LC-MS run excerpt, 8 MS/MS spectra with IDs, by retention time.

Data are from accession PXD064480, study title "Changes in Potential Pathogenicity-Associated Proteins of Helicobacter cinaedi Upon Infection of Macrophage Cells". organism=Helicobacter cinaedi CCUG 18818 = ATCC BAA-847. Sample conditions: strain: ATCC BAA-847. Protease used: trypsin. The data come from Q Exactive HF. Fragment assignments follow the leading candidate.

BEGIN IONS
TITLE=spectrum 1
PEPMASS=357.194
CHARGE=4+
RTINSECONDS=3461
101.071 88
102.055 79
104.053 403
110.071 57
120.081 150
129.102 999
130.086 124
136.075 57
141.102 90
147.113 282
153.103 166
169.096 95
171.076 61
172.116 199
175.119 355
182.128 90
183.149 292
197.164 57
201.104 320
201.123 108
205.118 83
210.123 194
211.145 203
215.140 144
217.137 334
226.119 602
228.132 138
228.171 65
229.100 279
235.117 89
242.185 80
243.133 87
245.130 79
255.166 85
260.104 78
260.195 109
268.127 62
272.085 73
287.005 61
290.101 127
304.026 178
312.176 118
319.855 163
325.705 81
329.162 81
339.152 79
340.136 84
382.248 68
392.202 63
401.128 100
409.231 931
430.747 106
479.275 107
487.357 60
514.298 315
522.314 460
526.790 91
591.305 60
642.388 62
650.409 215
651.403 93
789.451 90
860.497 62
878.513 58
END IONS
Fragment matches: 102.055: imm E | 104.053: imm M | 110.071: imm H | 175.119: y1 | 205.118: y3 2+ | 217.137: a2 | 245.130: b2 | 255.166: y6 3+ | 312.176: y2 | 325.705: y5 2+ | 382.248: y6 2+ | 392.202: y3-NH3 | 409.231: y3 | 430.747: y7-H2O 2+ | 522.314: y4 | 526.790: y9 2+ | 591.305: y10 2+ | 650.409: y5 | 860.497: y7-H2O | 878.513: y7
Possible identities:
#1 MLESSDLKLPHR, 99%

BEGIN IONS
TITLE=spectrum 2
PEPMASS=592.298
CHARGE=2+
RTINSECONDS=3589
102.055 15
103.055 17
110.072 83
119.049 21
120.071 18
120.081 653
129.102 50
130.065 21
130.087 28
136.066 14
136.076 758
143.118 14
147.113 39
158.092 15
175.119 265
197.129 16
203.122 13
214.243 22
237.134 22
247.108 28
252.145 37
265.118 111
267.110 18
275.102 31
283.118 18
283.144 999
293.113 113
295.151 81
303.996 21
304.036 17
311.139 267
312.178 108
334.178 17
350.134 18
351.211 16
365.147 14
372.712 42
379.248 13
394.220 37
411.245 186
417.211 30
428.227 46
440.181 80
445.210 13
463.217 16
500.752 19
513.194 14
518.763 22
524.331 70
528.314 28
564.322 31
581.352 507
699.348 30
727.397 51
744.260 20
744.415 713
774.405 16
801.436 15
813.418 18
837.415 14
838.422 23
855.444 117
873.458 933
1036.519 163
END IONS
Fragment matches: 102.055: imm E | 110.072: imm H | 120.081: imm F | 136.076: imm Y | 158.092: y1-NH3 | 175.119: y1 | 237.134: int. VH | 265.118: int. YE-CO | 275.102: int. YE-H2O | 283.144: a2 | 293.113: int. YE | 295.151: y2-NH3 | 311.139: b2 | 312.178: y2 | 334.178: int. YGI | 350.134: int. EYG | 372.712: y6 2+ | 394.220: y3-NH3 | 411.245: y3 | 428.227: y7-H2O 2+ | 440.181: b3 | 463.217: int. EYGI | 513.194: int. YEYG | 518.763: y8 2+ | 524.331: y4 | 564.322: y5-NH3 | 581.352: y5 | 744.415: y6 | 855.444: y7-H2O | 873.458: y7 | 1036.519: y8
Possible identities:
#1 FYEYGIVHR, 99%

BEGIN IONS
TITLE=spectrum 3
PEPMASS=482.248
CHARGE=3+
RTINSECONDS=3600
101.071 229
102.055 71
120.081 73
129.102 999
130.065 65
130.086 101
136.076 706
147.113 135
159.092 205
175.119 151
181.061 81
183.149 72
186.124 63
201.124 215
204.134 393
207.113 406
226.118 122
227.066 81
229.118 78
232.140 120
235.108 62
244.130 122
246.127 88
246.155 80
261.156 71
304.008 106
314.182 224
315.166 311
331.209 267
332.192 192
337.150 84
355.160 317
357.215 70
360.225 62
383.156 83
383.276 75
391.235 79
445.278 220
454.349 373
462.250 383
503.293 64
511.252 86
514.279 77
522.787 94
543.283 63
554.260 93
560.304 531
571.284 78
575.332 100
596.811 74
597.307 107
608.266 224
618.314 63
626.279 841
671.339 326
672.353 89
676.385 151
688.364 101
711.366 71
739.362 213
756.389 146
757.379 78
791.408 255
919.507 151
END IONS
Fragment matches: 101.071: imm Q | 136.076: imm Y | 175.119: y1 | 207.113: a2 | 232.140: y2 | 235.108: b2 | 314.182: y3-NH3 | 331.209: y3 | 462.250: y4 | 575.332: y5 | 596.811: y10-H2O 2+ | 597.307: y10-NH3 2+ | 676.385: y6 | 791.408: y7 | 919.507: y8
Possible identities:
#1 AYQYKDTLMVGR, 99%

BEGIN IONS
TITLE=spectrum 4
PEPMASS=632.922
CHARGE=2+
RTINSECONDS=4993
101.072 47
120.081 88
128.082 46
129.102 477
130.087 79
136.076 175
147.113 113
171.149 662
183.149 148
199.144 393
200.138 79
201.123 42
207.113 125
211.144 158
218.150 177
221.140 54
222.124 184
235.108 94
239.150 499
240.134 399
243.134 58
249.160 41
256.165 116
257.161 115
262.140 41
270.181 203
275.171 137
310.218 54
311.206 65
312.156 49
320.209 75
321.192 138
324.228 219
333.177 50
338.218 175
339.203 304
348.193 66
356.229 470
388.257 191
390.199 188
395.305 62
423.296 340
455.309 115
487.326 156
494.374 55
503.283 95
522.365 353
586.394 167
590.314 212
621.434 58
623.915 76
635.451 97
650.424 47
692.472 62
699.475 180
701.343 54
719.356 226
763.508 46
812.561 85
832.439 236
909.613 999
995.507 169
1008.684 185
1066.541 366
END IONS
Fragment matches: 101.072: a1 | 129.102: y1-H2O | 130.087: y1-NH3 | 147.113: y1 | 183.149: int. PL-CO | 200.138: y2-H2O | 201.123: y2-NH3 | 211.144: int. PL | 218.150: y2 | 239.150: b2-H2O | 240.134: b2-NH3 | 257.161: b2 | 275.171: y3 | 324.228: int. PLI | 338.218: b3-H2O | 339.203: b3-NH3 | 356.229: b3 | 388.257: y4 | 423.296: int. VPLI | 455.309: y9 2+ | 487.326: y5 | 522.365: int. PLIVV | 586.394: y6 | 623.915: precursor-H2O 2+ | 635.451: int. PLIVVI | 699.475: y7 | 812.561: y8 | 909.613: y9 | 1008.684: y10
Possible identities:
#1 QKVPLIVVIGAK, 99%
Probable second peptide in the scan: VVAYLESIGDAK/2 at m/z 632.84, with 199.144: b2 | 270.181: b3 | 333.177: y3 | 390.199: y4 | 503.283: y5 | 590.314: y6 | 719.356: y7 | 832.439: y8 | 995.507: y9 | 1066.541: y10

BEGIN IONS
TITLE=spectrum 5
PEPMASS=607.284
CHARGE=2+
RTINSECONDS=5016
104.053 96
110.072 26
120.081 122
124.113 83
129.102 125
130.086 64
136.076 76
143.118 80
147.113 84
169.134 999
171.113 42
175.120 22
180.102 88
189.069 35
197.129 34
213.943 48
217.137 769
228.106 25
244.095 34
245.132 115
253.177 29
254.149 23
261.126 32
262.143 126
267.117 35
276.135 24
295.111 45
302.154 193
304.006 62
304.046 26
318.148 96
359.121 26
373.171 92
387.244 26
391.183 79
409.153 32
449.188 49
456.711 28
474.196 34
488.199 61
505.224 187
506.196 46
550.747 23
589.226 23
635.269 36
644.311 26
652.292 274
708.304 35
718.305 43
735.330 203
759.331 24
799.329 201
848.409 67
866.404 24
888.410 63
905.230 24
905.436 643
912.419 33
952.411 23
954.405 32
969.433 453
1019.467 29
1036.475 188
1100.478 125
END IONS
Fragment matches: 104.053: imm M | 120.081: imm F | 129.102: y1-H2O | 130.086: y1-NH3 | 143.118: int. GL-CO | 147.113: y1 | 171.113: int. GL | 189.069: int. MG | 217.137: a2 | 244.095: int. NE | 245.132: b2 | 261.126: int. LM[Oxidation] | 262.143: y2 | 267.117: int. M[Oxidation]F-CO | 295.111: int. M[Oxidation]F | 302.154: b3 | 318.148: int. GLM[Oxidation] | 359.121: int. NED | 373.171: y3-H2O | 391.183: y3 | 409.153: int. M[Oxidation]FN | 449.188: int. MGLM[Oxidation] | 456.711: y7 2+ | 488.199: y4-NH3 | 505.224: y4 | 550.747: y9 2+ | 635.269: y5-NH3 | 652.292: y5 | 735.330: y6-CH4SO | 799.329: y6 | 905.436: y8-CH4SO | 912.419: y7 | 969.433: y8 | 1036.475: y9-CH4SO | 1100.478: y9
Possible identities:
#1 IMGLM[Oxidation]FNEDK, 99%

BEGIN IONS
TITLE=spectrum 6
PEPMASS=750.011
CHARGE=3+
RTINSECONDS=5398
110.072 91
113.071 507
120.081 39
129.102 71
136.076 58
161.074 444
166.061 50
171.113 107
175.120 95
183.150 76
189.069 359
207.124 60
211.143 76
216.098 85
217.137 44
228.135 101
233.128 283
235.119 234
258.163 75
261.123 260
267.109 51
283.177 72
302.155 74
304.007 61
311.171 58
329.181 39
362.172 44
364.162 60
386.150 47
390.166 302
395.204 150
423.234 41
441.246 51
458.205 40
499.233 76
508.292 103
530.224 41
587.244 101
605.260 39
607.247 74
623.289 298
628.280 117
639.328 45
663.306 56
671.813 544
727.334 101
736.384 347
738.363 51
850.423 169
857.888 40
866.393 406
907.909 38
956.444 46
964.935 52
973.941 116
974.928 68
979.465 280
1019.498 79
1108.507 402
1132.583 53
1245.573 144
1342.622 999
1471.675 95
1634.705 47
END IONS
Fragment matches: 110.072: imm H | 136.076: imm Y | 161.074: a2 | 171.113: int. LG | 175.120: y1 | 189.069: b2 | 207.124: int. PH-CO | 216.098: int. GGT | 228.135: int. LGG | 233.128: int. PY-CO | 235.119: int. PH | 261.123: int. PY | 267.109: int. HE | 302.155: b3 | 329.181: int. LGGT | 362.172: int. TPY | 364.162: int. EPH | 390.166: int. PYE | 395.204: y3 | 499.233: b6-H2O | 508.292: y4 | 607.247: int. PHEEN | 623.289: y10 2+ | 639.328: y5 | 663.306: y11-NH3 2+ | 671.813: y11 2+ | 727.334: y12-H2O 2+ | 736.384: y6 | 850.423: y7 | 857.888: y14-NH3 2+ | 866.393: y14 2+ | 907.909: y15-H2O 2+ | 964.935: y17-H2O 2+ | 973.941: y17 2+ | 979.465: y8 | 1108.507: y9 | 1245.573: y10 | 1342.622: y11 | 1471.675: y12 | 1634.705: y13
Possible identities:
#1 GMLGGTPYEPHEENPMLGYR, 99%

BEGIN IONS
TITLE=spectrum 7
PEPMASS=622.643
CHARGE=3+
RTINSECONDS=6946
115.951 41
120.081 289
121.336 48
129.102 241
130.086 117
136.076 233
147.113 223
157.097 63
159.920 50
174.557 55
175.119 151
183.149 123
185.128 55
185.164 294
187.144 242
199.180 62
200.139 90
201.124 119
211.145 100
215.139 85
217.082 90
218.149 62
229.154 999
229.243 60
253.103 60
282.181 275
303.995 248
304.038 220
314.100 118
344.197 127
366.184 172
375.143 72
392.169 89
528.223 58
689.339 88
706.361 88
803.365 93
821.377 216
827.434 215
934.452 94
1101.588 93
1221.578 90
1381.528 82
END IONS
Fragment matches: 129.102: y1-H2O | 130.086: y1-NH3 | 147.113: y1 | 187.144: a2 | 200.139: y2-H2O | 201.124: y2-NH3 | 215.139: b2 | 218.149: y2 | 528.223: b5-H2O | 706.361: y6 | 803.365: y7-H2O | 821.377: y7 | 934.452: y8
Possible identities:
#1 TIDESVSSLLDTSNWAK, 90%

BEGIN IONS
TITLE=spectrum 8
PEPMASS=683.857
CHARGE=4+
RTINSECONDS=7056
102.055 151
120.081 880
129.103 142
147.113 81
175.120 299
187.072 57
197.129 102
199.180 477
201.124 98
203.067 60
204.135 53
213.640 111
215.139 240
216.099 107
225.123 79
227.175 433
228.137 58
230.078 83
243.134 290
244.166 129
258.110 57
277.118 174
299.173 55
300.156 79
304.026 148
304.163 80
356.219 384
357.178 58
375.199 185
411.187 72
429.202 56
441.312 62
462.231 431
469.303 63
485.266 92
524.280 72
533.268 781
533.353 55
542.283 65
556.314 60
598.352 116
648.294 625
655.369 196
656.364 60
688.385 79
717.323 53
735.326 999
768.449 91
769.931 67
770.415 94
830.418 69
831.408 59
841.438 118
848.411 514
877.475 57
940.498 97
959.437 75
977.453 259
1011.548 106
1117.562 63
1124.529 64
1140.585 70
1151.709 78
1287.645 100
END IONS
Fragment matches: 102.055: imm E | 120.081: imm F | 175.120: y1 | 187.072: int. EG | 199.180: a2 | 201.124: int. LS | 203.067: int. SD | 215.139: int. LE-CO | 225.123: int. LE-H2O | 227.175: b2 | 228.137: int. GLG | 243.134: int. LE | 258.110: int. EQ | 277.118: int. FE | 300.156: int. IEG | 304.163: y2 | 356.219: b3 | 357.178: int. VEQ | 375.199: y3 | 462.231: y4 | 469.303: b4 | 533.268: y5 | 648.294: y6 | 655.369: b6 | 717.323: y7-H2O | 735.326: y7 | 768.449: b7 | 831.408: y15-H2O 2+ | 848.411: y8 | 940.498: b9 | 959.437: y9-H2O | 977.453: y9 | 1124.529: y10
Possible identities:
#1 ILEIEGLGDLKVEQAFELSDASAER, 99%